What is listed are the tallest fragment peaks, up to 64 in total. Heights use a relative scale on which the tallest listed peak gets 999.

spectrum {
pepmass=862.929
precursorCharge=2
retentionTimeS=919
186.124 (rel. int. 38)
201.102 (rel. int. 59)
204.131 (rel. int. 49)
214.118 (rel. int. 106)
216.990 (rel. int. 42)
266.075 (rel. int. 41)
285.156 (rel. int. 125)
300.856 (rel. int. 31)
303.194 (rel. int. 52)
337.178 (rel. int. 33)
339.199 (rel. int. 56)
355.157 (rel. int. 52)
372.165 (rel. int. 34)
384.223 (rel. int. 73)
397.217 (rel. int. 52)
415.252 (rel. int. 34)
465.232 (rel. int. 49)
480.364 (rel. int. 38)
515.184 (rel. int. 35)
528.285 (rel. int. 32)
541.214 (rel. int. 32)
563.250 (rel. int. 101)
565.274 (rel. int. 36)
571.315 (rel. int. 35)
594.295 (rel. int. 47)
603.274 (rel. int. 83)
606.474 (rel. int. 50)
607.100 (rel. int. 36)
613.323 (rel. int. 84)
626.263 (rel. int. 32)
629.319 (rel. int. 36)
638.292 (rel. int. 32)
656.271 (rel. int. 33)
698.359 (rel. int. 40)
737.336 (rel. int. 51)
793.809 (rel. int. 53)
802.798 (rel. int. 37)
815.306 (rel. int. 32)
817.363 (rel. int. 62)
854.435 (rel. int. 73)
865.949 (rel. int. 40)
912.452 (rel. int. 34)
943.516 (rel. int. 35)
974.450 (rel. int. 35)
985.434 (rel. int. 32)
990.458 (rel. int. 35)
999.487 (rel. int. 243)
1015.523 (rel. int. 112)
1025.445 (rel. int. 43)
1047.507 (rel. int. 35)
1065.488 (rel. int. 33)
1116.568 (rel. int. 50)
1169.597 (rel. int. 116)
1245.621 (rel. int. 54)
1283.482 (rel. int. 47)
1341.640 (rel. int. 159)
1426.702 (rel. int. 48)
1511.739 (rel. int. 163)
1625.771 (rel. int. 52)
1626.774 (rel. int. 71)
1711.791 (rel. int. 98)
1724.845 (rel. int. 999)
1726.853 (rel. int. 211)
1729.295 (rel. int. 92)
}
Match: VNAVGDGLSANGGYFVGK (0.99)
Mods: none
Elemental formula: C76H117N21O25
Explained intensity: 49%
Backbone bonds with an ion: 9 of 17
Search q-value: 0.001
Ion assignments: 186.124 [a(2)]; 204.131 [y(2)]; 214.118 [b(2)]; 285.156 [b(3)]; 384.223 [b(4)]; 613.323 [y(5)]; 854.435 [p-NH3++]; 912.452 [y(9)]; 999.487 [y(10)]; 1169.597 [y(12)]; 1341.640 [y(14)]; 1511.739 [y(16)]; 1625.771 [y(17)]; 1626.774 [y(17) isotope]; 1724.845 [p]

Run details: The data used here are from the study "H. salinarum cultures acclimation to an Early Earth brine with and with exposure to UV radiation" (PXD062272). The biological material was derived from Halobacterium salinarum NRC-1. Conditions of this sample: strain: NRC-1; material: cell envelope extract; extract: cell envelope proteins, tryptic digest. Digestion of the proteins employed trypsin. Instrument: maXis.